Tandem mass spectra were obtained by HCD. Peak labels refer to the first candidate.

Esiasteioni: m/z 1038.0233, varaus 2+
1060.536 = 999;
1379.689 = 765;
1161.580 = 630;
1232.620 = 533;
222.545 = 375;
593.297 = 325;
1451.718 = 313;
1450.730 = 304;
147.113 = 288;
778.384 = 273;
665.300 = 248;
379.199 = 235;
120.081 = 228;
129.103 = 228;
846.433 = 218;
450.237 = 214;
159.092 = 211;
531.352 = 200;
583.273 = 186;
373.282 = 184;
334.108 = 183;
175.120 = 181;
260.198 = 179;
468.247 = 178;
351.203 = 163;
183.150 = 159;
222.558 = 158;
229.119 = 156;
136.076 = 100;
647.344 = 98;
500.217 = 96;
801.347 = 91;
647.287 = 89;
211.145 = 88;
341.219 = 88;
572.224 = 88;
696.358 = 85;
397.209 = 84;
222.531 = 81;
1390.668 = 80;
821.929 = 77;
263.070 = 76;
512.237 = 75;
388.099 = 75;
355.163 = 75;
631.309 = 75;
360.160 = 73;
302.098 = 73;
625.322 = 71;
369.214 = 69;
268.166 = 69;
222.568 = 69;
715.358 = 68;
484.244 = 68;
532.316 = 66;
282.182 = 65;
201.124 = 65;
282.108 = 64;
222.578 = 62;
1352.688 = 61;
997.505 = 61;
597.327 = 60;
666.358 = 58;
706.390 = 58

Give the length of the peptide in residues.
19 residues long.

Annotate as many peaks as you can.
147.113 -> y1, 260.198 -> y2, 593.297 -> y5, 1060.536 -> y9, 1161.580 -> y10, 1232.620 -> y11, 1379.689 -> y12, 1450.730 -> y13, 229.119 -> b2, 512.237 -> b5, 625.322 -> b6, 696.358 -> b7, 129.103 -> y1-H2O, 821.929 -> y15-H2O²⁺, 997.505 -> b10-H2O, 201.124 -> a2, 484.244 -> a5, 597.327 -> a6, 183.150 -> internal PL-CO, 211.145 -> internal PL, 268.166 -> internal GPL, 282.182 -> internal PLA, 302.098 -> internal DEG, 334.108 -> internal SMD, 355.163 -> internal PEQ, 360.160 -> internal MDL, 397.209 -> internal EGPL, 468.247 -> internal PEQI, 120.081 -> immonium F

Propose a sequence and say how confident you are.
IDEGPLAFATPEQISMDLK (99%)

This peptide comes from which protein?
ATP-dependent RNA helicase A (DHX9, Q08211), residues 347 to 365.

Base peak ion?
m/z 1060.536 is y9: the last 9 residues (PEQISMDLK), charge 1+.

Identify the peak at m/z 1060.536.
m/z 1060.536, ion y9, the last 9 residues (PEQISMDLK), charge 1+.

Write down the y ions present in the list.
y1, y2, y5, y9, y10, y11, y12 and y13.